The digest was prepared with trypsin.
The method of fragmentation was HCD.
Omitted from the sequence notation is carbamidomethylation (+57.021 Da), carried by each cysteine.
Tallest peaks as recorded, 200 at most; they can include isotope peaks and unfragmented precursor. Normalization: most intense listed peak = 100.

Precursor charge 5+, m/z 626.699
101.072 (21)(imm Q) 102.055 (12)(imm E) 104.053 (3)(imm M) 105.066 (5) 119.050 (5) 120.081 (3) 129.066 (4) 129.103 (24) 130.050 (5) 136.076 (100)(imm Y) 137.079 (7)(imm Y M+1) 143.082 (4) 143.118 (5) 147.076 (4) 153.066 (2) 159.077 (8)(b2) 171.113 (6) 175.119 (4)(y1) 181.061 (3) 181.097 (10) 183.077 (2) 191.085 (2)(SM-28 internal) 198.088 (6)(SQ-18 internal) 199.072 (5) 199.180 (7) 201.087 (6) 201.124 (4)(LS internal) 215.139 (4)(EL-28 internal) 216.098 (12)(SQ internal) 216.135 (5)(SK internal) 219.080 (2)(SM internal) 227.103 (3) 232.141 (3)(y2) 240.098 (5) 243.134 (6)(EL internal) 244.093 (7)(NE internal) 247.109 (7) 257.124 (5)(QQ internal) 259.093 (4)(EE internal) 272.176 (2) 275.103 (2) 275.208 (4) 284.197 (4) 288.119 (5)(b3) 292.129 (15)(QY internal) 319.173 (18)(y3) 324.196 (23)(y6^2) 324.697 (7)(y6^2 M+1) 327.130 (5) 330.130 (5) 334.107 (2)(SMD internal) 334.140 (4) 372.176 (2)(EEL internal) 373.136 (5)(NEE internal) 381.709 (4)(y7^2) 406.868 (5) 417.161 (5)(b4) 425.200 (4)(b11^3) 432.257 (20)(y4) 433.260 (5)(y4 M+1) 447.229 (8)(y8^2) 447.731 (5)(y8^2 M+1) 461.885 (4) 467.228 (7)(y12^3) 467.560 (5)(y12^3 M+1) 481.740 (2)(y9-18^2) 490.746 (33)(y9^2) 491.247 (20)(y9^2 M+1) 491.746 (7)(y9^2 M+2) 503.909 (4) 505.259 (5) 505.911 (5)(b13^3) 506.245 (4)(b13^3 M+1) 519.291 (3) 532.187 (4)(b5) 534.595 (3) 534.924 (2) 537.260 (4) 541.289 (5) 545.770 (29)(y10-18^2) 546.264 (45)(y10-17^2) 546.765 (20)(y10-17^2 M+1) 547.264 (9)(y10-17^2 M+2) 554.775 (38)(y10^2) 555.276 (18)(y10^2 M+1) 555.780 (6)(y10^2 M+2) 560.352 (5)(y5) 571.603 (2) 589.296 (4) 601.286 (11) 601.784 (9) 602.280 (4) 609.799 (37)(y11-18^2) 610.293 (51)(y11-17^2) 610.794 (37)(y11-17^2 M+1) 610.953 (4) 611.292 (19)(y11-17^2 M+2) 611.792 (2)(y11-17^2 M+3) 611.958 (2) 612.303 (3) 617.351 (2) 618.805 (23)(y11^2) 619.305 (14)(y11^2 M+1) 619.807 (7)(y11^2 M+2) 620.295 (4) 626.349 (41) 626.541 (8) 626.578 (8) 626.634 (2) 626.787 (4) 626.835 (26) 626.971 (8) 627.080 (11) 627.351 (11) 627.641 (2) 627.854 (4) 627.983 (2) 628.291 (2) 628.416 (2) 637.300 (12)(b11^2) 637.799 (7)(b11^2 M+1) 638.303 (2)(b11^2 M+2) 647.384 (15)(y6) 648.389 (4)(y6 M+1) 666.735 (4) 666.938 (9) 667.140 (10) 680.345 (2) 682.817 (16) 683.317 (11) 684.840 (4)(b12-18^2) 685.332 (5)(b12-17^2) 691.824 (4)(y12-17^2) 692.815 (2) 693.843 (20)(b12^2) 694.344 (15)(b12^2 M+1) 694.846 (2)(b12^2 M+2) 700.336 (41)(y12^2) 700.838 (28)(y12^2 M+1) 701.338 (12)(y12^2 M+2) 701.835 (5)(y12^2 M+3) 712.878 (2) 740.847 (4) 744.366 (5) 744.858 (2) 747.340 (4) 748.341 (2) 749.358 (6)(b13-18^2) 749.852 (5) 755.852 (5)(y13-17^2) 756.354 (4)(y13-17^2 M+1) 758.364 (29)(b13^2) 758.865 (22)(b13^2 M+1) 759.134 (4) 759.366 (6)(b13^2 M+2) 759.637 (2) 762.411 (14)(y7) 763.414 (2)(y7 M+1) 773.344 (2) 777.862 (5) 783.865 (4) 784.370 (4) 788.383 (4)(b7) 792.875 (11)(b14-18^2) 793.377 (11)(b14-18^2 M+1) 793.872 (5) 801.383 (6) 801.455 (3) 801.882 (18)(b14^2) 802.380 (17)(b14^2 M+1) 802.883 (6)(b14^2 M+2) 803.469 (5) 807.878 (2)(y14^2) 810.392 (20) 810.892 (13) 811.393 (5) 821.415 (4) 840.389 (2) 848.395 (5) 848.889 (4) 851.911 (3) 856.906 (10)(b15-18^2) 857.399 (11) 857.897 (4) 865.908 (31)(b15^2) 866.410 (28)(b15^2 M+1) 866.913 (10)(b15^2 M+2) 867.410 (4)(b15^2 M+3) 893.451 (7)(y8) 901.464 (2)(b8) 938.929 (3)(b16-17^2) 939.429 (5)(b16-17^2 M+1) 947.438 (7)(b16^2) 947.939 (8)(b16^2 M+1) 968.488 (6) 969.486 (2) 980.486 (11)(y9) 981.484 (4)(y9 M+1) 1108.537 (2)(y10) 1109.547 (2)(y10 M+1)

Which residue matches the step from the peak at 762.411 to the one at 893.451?
Gap: 131.040 | Match: methionine (M) | Residue mass: 131.040

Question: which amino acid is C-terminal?
It is arginine (R).

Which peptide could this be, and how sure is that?
TGEEDKKINEELESQYQQSMDSKLSGR, probability 99%

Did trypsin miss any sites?
3 in total, after K6, K7 and K23.

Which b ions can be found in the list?
b2, b3, b4, b5, b7, b8, b11, b12, b13, b14, b15 and b16.

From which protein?
Small acidic protein (SMAP, O00193), residues 69 to 95.